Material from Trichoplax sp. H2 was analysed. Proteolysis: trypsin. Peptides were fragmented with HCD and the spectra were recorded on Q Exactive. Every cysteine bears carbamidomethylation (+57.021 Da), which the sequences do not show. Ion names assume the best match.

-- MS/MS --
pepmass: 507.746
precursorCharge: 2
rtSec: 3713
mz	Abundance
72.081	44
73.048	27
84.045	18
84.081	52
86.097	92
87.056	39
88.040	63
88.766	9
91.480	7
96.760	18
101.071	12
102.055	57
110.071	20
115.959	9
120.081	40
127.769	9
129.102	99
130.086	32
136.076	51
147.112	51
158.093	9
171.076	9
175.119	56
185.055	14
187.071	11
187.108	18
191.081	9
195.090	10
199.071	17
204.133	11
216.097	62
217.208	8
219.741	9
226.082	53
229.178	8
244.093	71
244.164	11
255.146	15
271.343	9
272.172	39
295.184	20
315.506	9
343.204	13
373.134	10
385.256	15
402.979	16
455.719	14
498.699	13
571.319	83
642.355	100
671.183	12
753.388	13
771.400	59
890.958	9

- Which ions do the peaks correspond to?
  175.119 is y1 +R, 272.172 is y2 +P, 385.256 is y3 +L, 571.319 is y5 +GE, 642.355 is y6 +A, 771.400 is y7 +E, 244.093 is b2 +NE, 373.134 is b3 +E, 158.093 is y1-NH3, 255.146 is y2-NH3, 753.388 is y7-H2O, 226.082 is b2-H2O, 87.056 is a1, 216.097 is a2, 187.071 is internal GE, 84.045 is immonium E-H2O, 86.097 is immonium L/I, 102.055 is immonium E

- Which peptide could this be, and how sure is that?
    NEEAGELPR, 99%

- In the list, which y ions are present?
  y1, y2, y3, y5, y6 and y7.

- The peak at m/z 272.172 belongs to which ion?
  At m/z 272.172: y2, corresponding to the last 2 residues (PR), charge 1+.

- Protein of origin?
  4-coumarate--CoA ligase (TRIADDRAFT_37979, B3S1W0, Trichoplax adhaerens), residues 410 to 418.

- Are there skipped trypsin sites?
  No site was missed.